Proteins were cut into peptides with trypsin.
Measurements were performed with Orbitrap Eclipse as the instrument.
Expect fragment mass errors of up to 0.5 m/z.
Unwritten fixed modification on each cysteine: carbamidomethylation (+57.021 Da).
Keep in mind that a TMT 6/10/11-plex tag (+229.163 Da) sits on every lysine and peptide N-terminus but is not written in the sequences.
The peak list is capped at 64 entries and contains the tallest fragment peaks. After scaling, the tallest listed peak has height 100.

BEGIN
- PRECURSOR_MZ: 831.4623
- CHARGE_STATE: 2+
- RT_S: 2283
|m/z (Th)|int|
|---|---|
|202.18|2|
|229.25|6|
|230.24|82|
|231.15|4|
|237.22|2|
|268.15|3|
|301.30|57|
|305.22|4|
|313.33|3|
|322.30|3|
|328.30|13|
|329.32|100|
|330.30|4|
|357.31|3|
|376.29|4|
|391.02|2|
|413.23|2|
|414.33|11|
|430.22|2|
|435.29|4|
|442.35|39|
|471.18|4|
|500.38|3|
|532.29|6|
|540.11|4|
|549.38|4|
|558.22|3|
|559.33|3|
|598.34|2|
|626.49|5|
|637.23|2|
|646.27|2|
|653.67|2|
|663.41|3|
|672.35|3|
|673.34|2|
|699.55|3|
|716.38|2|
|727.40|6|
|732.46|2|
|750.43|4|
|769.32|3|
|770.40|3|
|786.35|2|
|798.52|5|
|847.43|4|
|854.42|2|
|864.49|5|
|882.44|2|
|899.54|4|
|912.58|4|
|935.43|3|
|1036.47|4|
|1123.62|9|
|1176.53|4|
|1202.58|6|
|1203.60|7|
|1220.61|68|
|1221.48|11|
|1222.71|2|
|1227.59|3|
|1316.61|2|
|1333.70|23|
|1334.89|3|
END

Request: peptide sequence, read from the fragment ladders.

Precursor (2+) at m/z 831.4623: neutral mass 1660.910 Da.

y ions: C-terminus first, starting mass water plus a proton (19.018):
y2 322.30: +303.28 = possibly F + R, or M(+15.99) + R
y3 435.29: +112.99 = L/I
y4 549.38: +114.09 = N
y5 663.41: +114.03 = N
y6 750.43: +87.02 = S
y7 864.49: +114.06 = N
y8 935.43: +70.94 = A
y9 1036.47: +101.04 = T
y10 1123.62: +87.15 = S
y11 1220.61: +96.99 = P
y12 1333.70: +113.09 = L/I
Delta (MH+ - last y): 328.22 = V with the terminal +229.16

From a start of one proton (1.007), the b ions read from the N-terminal end:
b1 329.32: +328.31 = V with the terminal +229.16
b2 442.35: +113.03 = L/I
b4 626.49: +184.14 = possibly A + L/I, or P + S
b5 727.40: +100.91 = T
b6 798.52: +71.12 = A
b7 912.58: +114.06 = N
b ion 1227.59: +315.01 = possibly E + W
Delta mass, final b ion to full peptide (MH+ minus water): 416.32 = an open gap

So far the sequence reads VLPSTANSNNL(303.28 Da), with masses in place of the unread parts. Each L may be isoleucine.

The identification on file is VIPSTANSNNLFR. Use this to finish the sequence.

- FR: calculated 303.170, observed 303.28
Peptide mass: 1660.910 Da (calculated).

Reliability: firm, 99%
Ion assignments: {"a1": 301.30, "y2-NH3": 305.22, "y2": 322.30, "b1": 329.32, "a2": 414.33, "y3": 435.29, "b2": 442.35, "y4-NH3": 532.29, "y4": 549.38, "b4": 626.49, "y5": 663.41, "a5": 699.55, "b5": 727.40, "y6-H2O": 732.46, "y6": 750.43, "b6": 798.52, "y7-NH3": 847.43, "y7": 864.49, "b7": 912.58, "y8": 935.43, "y9": 1036.47, "y10": 1123.62, "y11-H2O": 1202.58, "y11-NH3": 1203.60, "y11": 1220.61, "y11 isotope": 1221.48, "b10": 1227.59, "y12-NH3": 1316.61, "y12": 1333.70, "y12 isotope": 1334.89}